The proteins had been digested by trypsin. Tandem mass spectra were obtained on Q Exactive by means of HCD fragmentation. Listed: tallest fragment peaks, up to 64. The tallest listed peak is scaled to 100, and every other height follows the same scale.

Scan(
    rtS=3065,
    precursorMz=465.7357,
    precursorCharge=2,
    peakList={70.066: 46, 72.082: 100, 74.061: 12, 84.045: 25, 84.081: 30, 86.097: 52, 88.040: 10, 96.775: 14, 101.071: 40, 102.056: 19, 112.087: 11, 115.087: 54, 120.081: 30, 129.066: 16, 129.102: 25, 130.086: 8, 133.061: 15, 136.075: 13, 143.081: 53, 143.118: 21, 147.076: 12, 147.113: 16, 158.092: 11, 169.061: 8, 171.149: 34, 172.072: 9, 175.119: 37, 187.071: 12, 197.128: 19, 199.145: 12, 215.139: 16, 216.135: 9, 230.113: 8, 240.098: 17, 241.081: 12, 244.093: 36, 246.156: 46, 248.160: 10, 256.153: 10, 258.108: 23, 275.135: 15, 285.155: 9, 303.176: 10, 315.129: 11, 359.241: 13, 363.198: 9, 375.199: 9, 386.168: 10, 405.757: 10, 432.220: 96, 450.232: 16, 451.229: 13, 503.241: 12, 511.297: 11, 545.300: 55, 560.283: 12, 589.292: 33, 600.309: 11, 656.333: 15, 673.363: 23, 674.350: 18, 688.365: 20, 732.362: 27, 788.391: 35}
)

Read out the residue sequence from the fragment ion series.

The precursor has m/z 465.7357 and charge 2+, which gives a neutral mass of 929.457 Da.

y series, C-terminal residue first, counted from water plus a proton (19.018):
y1 175.119: +156.101 = R
y2 246.156: +71.037 = A
y3 375.199: +129.043 = E
y4 432.220: +57.021 = G
y5 545.300: +113.080 = L/I
y6 673.363: +128.063 = Q
y7 788.391: +115.028 = D
Last y ion to MH+: 142.07 = a gap consistent with A + A

Reading from the N-terminal end, the b series starts at a proton (1.007):
b2 143.081: +142.074 = a gap consistent with A + A
b3 258.108: +115.027 = D
b4 386.168: +128.060 = Q

The steps fix <gap 142.074>DQLGEAR, where a mass stands for residues that they leave open. I and L are not distinguished.

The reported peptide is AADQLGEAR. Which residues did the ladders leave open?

- AA: calculated 142.074, observed 142.074
Calculated mass 929.457 Da; observed 929.457 Da.

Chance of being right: 0.99
Peak identities:
mz,ion
84.045,Imm-E-H2O
86.097,Imm-L/I
88.040,Imm-D
101.071,Imm-Q
102.056,Imm-E
112.087,Imm-R-NH3
115.087,a2
143.081,b2
158.092,y1-NH3
175.119,y1
230.113,a3
240.098,b3-H2O
246.156,y2
258.108,b3
315.129,internal-ADQ
375.199,y3
386.168,b4
432.220,y4
545.300,y5
656.333,y6-NH3
673.363,y6
788.391,y7